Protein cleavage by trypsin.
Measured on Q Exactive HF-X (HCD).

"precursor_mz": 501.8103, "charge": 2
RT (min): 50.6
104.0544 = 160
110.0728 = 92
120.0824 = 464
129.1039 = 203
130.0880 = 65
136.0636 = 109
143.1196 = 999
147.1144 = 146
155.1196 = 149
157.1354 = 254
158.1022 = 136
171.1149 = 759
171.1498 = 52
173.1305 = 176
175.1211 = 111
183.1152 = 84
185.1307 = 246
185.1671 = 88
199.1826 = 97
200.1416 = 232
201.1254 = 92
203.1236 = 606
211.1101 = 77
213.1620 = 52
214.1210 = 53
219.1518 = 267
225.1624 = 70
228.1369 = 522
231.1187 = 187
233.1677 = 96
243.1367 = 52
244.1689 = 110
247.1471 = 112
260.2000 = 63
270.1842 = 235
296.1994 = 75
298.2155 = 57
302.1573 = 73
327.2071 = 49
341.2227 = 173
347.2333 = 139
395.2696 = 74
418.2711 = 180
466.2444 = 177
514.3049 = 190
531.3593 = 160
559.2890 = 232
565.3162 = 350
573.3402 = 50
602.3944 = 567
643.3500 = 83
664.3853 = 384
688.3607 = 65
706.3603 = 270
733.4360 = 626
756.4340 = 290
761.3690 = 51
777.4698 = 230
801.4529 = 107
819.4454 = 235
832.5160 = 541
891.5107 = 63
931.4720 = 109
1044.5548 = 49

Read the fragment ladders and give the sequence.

Precursor m/z 501.8103, charge 2+, neutral mass 1001.606 Da.

y series (read from the C-terminus; start 19.018, water plus a proton):
y1 147.1144: +128.0966 = K
y2 260.2000: +113.0856 = L/I
y3 347.2333: +87.0333 = S
y4 418.2711: +71.0378 = A
y5 531.3593: +113.0882 = L/I
y6 602.3944: +71.0351 = A
y7 733.4360: +131.0416 = M
Gap from the last y ion to MH+: 269.18 = a gap (could be L/I + R, in either order)

b-ion ladder, read starting at the N-terminus, from a single proton (1.007):
b2 171.1149: +170.1076 = a gap (could be A + V, or G + L/I, in either order)
b3 270.1842: +99.0693 = V

What the steps support is {170.1076}VMALASLK; they leave the rest open. Read L as L or I.

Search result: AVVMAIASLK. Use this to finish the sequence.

AV weighs 170.106, for the gap of 170.1076.
Whole peptide: calculated 1001.594 Da, measured 1001.606.

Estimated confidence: near certain, 99%
Fragment assignments: 104.0544 is M immonium; 129.1039 is y1-H2O; 130.0880 is y1-NH3; 143.1196 is a2; 147.1144 is y1; 171.1149 is b2; 260.2000 is y2; 270.1842 is b3; 302.1573 is int VMA; 347.2333 is y3; 418.2711 is y4; 531.3593 is y5; 602.3944 is y6; 733.4360 is y7